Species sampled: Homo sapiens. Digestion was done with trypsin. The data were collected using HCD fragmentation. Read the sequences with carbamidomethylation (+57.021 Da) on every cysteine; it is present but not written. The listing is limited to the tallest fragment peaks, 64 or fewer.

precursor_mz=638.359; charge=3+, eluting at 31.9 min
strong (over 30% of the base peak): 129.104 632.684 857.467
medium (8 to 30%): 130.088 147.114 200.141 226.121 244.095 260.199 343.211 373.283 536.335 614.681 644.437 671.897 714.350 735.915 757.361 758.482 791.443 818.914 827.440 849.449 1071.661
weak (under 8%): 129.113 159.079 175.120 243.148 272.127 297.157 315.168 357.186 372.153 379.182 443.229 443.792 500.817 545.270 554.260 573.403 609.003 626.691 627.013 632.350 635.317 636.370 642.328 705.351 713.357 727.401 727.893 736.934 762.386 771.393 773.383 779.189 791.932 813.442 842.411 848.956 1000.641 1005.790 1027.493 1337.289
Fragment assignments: y1 +K 147.114 | y2 +L 260.199 | y3 +L 373.283 | y5 +SI 573.403 | y6 +A 644.437 | y7 +N 758.482 | y8(2+) +K 443.792 | y9(2+) +N 500.817 | y10 +A 1071.661 | y10(2+) 536.335 | y12(2+) +AE 636.370 | y13(2+) +A 671.897 | y14(2+) +Q 735.915 | y16(2+) +DQ 857.467 | y17(3+) +K 614.681 | b2 +AK 200.141 | b3 +D 315.168 | b4 +Q 443.229 | b6 +QA 642.328 | b7 +A 713.357 | b7(2+) 357.186 | b8 +E 842.411 | b10 +AN 1027.493 | b12(2+) +KN 635.317 | b14(2+) +AS 714.350 | b16(2+) +IL 827.440 | y1-H2O 129.104 | y1-NH3 130.088 | y14-NH3(2+) 727.401 | y15-NH3(2+) 791.443 | y16-NH3(2+) 848.956 | b3-H2O 297.157 | b5-NH3 554.260 | b14-H2O(2+) 705.351 | b15-NH3(2+) 762.386 | b16-NH3(2+) 818.914 | prec-H2O(3+) 632.350 | prec-NH3(3+) 632.684 | int(AS) 159.079 | int(NK) 243.148 | int(DQ) 244.095 | int(AAE) 272.127 | int(DQQ) 372.153
Peptide: AKDQQAAEANKNASILLK
Conf.: firm
Other candidates: none close
Modified residues: none
Monoisotopic mass: 1912.0378 Da
Intensity explained: 82%
Cleavages seen: 17 of 17
Source protein: Ankyrin repeat and KH domain-containing protein 1 (ANKHD1, Q8IWZ3)
Position in protein: 1416-1433
Measured neutral mass: 1912.055 Da